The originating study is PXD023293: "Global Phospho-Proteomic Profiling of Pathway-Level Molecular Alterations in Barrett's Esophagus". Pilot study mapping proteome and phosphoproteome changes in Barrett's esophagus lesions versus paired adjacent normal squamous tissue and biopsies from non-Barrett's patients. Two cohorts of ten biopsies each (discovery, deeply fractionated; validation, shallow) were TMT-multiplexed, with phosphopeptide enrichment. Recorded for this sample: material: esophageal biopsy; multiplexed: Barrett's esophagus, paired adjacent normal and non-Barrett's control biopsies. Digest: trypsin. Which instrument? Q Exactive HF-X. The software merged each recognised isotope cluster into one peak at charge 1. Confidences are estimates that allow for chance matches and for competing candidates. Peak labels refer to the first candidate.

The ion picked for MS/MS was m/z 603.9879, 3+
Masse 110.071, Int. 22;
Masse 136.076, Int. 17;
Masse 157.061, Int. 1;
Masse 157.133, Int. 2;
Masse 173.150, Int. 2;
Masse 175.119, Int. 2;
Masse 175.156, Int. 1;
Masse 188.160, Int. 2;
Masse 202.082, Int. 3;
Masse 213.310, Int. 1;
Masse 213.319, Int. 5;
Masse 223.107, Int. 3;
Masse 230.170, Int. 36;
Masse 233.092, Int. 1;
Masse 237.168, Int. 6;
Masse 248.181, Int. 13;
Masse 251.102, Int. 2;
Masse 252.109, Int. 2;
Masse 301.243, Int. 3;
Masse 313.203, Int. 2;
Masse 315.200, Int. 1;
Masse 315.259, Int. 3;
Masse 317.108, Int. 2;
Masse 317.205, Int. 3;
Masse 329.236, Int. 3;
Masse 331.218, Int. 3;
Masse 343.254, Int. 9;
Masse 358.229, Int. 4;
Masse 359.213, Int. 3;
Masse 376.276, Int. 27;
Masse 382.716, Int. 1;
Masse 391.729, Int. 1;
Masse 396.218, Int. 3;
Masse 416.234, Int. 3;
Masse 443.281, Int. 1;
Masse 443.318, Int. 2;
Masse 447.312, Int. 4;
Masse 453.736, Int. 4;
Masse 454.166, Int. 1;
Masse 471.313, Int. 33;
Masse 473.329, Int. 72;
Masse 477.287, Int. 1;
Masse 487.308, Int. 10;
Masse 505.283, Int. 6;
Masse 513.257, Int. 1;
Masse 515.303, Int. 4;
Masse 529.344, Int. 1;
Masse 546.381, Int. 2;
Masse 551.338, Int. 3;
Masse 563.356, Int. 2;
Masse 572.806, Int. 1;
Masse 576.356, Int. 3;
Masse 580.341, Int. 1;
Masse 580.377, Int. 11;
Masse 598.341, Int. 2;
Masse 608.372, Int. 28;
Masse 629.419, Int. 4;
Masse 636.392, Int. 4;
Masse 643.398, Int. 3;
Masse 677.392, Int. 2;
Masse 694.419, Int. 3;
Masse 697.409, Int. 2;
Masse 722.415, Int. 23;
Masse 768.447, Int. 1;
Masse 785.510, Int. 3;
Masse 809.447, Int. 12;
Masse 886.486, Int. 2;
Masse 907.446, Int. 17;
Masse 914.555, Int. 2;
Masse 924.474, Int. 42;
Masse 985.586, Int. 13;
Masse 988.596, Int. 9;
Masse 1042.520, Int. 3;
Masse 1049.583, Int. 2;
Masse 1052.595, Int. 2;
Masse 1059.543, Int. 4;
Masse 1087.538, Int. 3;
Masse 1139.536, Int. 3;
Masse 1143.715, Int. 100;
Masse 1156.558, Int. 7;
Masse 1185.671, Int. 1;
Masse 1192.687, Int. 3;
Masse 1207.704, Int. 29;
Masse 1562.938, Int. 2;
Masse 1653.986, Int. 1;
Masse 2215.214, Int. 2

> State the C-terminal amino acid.
Lysine, K.

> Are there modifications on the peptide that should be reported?
Yes. To report: a TMT 6/10/11-plex tag on the N-terminus and a TMT 6/10/11-plex tag on K11.

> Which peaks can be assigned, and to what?
110.071: immonium H
136.076: immonium Y
202.082: NS internal
223.107: YS-CO internal
230.170: whole tag
233.092: YS-H2O internal
237.168: y2(2+)
251.102: YS internal
252.109: HN internal
315.259: a1
317.108: NSD internal
343.254: b1
376.276: y1
396.218: b5-H2O(2+)
443.318: a2
453.736: b6-H2O(2+)
454.166: HNSD internal
471.313: b2
473.329: y2
580.377: a3
608.372: b3
636.392: y3
694.419: a4
722.415: b4
809.447: b5
886.486: y5
907.446: b6-NH3
924.474: b6
1059.543: a7
1087.538: b7
1156.558: b8-H2O

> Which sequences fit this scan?
(tmt)-IQHNSDYSYPK(tmt)
Certainty: almost certain

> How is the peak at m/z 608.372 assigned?
m/z 608.372 corresponds to b3, i.e. the first 3 residues (IQH), charge 1+.

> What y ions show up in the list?
y1, y2, y3 and y5.

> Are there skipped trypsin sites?
Zero.